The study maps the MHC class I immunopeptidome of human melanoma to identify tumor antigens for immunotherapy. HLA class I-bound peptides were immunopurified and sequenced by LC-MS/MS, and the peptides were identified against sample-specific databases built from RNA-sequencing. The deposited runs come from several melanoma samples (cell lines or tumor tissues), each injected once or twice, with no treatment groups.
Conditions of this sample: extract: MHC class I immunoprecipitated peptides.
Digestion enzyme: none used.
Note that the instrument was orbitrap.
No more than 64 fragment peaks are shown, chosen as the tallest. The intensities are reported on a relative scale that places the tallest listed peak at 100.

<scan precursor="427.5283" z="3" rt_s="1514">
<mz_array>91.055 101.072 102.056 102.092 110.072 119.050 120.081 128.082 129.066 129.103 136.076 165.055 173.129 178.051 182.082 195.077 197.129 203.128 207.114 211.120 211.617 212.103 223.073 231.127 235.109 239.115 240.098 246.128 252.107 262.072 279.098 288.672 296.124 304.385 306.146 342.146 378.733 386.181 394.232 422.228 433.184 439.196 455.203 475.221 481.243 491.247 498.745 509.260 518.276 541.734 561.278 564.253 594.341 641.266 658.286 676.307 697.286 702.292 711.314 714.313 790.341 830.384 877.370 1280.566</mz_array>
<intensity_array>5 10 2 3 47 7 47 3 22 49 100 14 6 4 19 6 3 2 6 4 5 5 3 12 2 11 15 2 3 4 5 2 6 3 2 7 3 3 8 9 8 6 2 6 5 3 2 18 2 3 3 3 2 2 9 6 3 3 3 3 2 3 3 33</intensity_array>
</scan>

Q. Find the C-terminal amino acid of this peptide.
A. Y, that is, tyrosine.

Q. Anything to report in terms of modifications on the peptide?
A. None.

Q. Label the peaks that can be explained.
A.
mz,ion
101.072,a1
110.072,imm H
120.081,imm F
136.076,imm Y
182.082,y1
207.114,FS-CO internal
235.109,FS internal
239.115,b2-H2O
240.098,b2-NH3
252.107,HN internal
279.098,y2-NH3
296.124,y2
386.181,b3-H2O
433.184,y3
439.196,y7++
541.734,b9-NH3++
561.278,y4
658.286,y5-H2O
676.307,y5
702.292,b6-H2O
790.341,y6
830.384,b7-H2O
877.370,y7
1280.566,precursor

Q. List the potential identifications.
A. QQFSNDKHNY
Assignment confidence: almost certain, 99%
Runners-up: nothing close

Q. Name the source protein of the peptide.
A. Histone-lysine N-methyltransferase SUV39H2 (SUV39H2, Q9H5I1), residues 91 to 100.

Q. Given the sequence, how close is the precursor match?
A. By calculation the m/z is 427.5267, which means an error of +3.8 ppm.

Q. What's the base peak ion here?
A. m/z 136.076: imm Y, the immonium ion of tyrosine.

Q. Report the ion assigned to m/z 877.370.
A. The ion y7 accounts for m/z 877.370: the last 7 residues (SNDKHNY), charge 1+.